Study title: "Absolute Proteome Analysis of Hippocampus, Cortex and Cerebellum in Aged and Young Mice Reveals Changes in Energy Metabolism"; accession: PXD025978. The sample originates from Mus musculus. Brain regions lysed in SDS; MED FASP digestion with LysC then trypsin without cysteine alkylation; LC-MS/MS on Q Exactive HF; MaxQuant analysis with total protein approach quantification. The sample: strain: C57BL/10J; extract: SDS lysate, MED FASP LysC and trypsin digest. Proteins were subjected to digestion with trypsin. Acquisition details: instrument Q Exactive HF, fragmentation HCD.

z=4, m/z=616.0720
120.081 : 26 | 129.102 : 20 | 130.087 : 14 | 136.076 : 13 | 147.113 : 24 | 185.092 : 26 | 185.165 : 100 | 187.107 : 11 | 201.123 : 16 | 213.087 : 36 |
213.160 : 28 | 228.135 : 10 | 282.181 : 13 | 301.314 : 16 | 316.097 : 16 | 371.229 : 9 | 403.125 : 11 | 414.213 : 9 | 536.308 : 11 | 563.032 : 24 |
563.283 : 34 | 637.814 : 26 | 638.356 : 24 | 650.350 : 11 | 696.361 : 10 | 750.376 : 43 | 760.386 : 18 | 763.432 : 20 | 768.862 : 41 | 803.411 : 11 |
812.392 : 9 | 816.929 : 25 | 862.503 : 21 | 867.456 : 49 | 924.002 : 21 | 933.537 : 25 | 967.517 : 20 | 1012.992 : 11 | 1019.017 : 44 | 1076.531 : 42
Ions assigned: 147.11 [y1], 638.36 [y10++], 760.39 [y12++], 816.93 [y13++], 867.46 [y14++], 924.00 [y15++], 967.52 [y16++], 1019.02 [y17++], 1076.53 [y18++], 750.38 [y19+++], 563.03 [y19++++], 213.16 [b2], 129.10 [y1-H2O], 130.09 [y1-NH3], 201.12 [y2-NH3], 185.17 [a2], 185.09 [int(PD-CO)], 213.09 [int(PD)], 316.10 [int(PDC)], 403.13 [int(PDCS)], 120.08 [imm. F], 136.08 [imm. Y], 563.28 [y19++++ M+1]
Peptide: VIPDCSLTLEDFVRYRHQAAK
Certainty: 0.99
Precursor mass error: +0.2 ppm
Explained intensity: 72%
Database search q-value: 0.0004
From protein: PHD finger protein 24 (Phf24, Q80TL4)
Residues: 212-232
Taxon: Mus musculus
Measured neutral mass: 2460.259 Da
Order not shown by the fragments: V1-I2, E10-D11, F12-A20